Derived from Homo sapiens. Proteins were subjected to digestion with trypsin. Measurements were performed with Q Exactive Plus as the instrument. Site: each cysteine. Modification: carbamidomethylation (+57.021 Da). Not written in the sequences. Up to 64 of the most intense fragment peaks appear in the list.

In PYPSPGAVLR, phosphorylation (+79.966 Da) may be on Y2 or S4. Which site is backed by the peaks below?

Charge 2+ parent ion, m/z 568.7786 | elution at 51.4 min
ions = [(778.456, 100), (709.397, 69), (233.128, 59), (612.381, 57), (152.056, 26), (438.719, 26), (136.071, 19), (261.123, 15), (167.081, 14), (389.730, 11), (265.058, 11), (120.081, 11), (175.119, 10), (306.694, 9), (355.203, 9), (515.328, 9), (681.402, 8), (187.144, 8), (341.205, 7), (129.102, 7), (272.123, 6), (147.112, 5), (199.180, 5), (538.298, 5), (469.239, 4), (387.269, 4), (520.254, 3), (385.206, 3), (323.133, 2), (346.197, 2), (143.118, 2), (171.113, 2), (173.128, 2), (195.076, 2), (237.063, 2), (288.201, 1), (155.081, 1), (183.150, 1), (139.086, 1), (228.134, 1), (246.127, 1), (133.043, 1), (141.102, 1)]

The site turns out to be S4: PYPS(+79.97)PGAVLR. The fragment evidence, b(2) at 261.123 and y(8)^2+ at 438.719, agrees with S4 but not with Y2.

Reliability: 0.99
Fragment assignments: 143.118 AV-CO internal, 155.081 PG internal, 171.113 AV internal, 175.119 y(1), 228.134 GAV internal, 233.128 a(2), 237.063 PS(+79.97)-CO internal, 261.123 b(2), 265.058 PS(+79.97) internal, 288.201 y(2), 306.694 y(6)^2+, 341.205 y(7)-H3PO4^2+, 387.269 y(3), 389.730 y(8)-H3PO4^2+, 438.719 y(8)^2+, 515.328 y(5), 520.254 y(9)^2+, 612.381 y(6), 681.402 y(7)-H3PO4, 778.456 y(8)-H3PO4